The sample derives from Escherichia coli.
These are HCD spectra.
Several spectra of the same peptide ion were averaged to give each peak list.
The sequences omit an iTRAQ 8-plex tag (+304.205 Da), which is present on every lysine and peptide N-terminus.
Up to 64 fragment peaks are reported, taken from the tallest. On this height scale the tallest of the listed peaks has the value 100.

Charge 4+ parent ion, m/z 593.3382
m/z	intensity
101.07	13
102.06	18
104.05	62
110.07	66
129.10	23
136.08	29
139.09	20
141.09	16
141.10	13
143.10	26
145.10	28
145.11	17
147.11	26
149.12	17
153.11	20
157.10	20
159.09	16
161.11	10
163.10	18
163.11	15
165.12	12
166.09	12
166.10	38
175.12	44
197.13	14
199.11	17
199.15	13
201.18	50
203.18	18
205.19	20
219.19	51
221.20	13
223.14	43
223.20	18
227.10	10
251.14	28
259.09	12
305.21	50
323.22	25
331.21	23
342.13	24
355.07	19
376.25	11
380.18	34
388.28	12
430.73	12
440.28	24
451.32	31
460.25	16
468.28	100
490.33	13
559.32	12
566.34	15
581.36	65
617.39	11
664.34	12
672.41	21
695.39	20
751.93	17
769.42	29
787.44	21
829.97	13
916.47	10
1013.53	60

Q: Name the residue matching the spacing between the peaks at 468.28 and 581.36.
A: Gap 113.08: leucine or isoleucine (L/I), residue mass 113.08.

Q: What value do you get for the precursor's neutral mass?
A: 2369.324 Da [(m/z − 1.00728) × 4].

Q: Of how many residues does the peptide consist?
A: A total of 16 residues.

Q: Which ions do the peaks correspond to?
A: 175.12 [y_1 +R]; 331.21 [y_3 +GV]; 460.25 [y_4 +E]; 559.32 [y_5 +V]; 672.41 [y_6 +L]; 787.44 [y_7 +D]; 916.47 [y_8 +E]; 1013.53 [y_9 +P]; 751.93 [y_11^2+ +GK]; 829.97 [y_13^2+ +GV]; 468.28 [b_1 +Y]; 581.36 [b_2 +L]; 769.42 [b_4 +MG]; 440.28 [a_1]; 342.13 [int PED]; 102.06 [immonium E]; 104.05 [immonium M]; 136.08 [immonium Y]; 305.21 [intact tag]

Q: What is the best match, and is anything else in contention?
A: YLMGVGKPEDLVEGVR
Match confidence: high

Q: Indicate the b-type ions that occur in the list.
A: b1, b2 and b4.

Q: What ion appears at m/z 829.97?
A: The annotation at m/z 829.97 is y_13^2+, which stands for the last 13 residues (GVGKPEDLVEGVR), charge 2+.

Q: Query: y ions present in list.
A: y1, y3, y4, y5, y6, y7, y8, y9, y11 and y13.

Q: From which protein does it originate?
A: Queuine tRNA-ribosyltransferase (tgt, P0A847), residues 242 to 257.